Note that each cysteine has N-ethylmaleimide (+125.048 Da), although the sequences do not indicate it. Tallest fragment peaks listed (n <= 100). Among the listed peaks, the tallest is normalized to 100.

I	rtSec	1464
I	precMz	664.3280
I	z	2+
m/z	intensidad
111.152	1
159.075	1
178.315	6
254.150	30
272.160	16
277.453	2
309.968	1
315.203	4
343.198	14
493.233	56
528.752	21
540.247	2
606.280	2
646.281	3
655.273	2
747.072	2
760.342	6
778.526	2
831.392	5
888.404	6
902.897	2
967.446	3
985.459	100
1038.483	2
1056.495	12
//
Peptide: ASIAPGAGQEDSPK [90%]
Modified residues: none
Formula: C55H90N16O22
Calculated mass: 1326.6416 Da
Precursor error: -0.1 ppm
Backbone bonds with an ion: 6 of 13
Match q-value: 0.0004
Fragment annotation: y_7 at 760.342, y_8 at 831.392, y_9 at 888.404, y_10 at 985.459, y_10²⁺ at 493.233, y_11 at 1056.495, y_11²⁺ at 528.752, b_2 at 159.075, b_3 at 272.160, b_4 at 343.198, y_10-H2O at 967.446, y_11-H2O at 1038.483, b_3-H2O at 254.150, a_4 at 315.203

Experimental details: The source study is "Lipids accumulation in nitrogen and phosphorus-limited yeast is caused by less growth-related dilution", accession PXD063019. The study's record names Yarrowia lipolytica and Rhodotorula toruloides. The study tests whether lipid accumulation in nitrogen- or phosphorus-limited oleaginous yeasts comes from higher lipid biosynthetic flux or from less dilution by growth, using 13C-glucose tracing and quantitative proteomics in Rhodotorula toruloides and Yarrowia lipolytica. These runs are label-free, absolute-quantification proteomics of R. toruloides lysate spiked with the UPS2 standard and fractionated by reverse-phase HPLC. Sample conditions: strain: IFO0880; material: cells; method: label-free data-dependent acquisition, Orbitrap Fusion Lumos. The protease used was trypsin. The technique used to fragment the peptides was HCD.